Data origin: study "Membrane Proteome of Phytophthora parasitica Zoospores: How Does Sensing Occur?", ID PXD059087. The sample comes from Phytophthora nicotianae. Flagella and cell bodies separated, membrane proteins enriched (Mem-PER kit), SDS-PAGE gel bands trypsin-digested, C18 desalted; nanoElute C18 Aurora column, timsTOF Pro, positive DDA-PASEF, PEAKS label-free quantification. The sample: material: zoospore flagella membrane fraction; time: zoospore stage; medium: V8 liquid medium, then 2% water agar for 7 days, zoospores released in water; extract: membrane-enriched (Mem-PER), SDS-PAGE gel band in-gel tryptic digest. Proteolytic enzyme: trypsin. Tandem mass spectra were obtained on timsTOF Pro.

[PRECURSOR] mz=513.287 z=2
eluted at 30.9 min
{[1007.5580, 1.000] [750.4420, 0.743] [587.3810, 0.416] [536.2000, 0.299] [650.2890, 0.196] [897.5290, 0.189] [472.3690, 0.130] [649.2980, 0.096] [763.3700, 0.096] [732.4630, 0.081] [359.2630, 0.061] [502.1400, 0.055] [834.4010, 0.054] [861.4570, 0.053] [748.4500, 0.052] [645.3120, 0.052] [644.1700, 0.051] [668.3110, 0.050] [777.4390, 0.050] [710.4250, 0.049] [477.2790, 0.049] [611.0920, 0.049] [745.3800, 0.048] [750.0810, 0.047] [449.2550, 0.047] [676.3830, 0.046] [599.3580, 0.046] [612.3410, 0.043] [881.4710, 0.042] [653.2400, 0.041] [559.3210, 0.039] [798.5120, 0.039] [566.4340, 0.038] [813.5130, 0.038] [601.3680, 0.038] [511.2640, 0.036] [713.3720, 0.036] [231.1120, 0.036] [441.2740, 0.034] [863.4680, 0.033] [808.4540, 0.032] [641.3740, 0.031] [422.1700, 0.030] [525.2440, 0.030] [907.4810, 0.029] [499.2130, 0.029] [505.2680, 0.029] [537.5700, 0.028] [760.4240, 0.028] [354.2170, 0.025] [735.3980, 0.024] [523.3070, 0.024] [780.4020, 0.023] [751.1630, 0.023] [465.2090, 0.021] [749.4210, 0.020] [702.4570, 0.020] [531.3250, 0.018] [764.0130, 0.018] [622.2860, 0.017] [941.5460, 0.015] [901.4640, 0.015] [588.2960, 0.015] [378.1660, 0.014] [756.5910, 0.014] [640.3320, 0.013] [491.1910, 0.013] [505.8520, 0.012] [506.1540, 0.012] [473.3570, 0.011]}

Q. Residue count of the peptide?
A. Peptide length = 8 residues.

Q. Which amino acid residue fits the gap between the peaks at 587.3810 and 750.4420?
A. That is a gap of 163.0610, so it matches tyrosine (Y) (residue mass 163.0633).

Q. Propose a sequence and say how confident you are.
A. QFYDILVK (0.95)

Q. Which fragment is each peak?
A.
* 359.2630 = y3
* 422.1700 = b3-NH3
* 441.2740 = int(DILV)
* 449.2550 = y7++
* 505.2680 = int(YDIL)
* 587.3810 = y5
* 649.2980 = b5-H2O
* 650.2890 = b5-NH3
* 750.4420 = y6
* 763.3700 = b6-NH3
* 780.4020 = b6
* 861.4570 = b7-H2O

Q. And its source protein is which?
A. UDP-glucose:glycoprotein glucosyltransferase (L914_17161, W2MIB0), residues 319 to 326 (other genes whose proteins hold it: 3).

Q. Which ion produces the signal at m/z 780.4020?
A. Peak m/z 780.4020 -> b6: the first 6 residues (QFYDIL), charge 1+.

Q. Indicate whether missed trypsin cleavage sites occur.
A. Missed cleavages: none.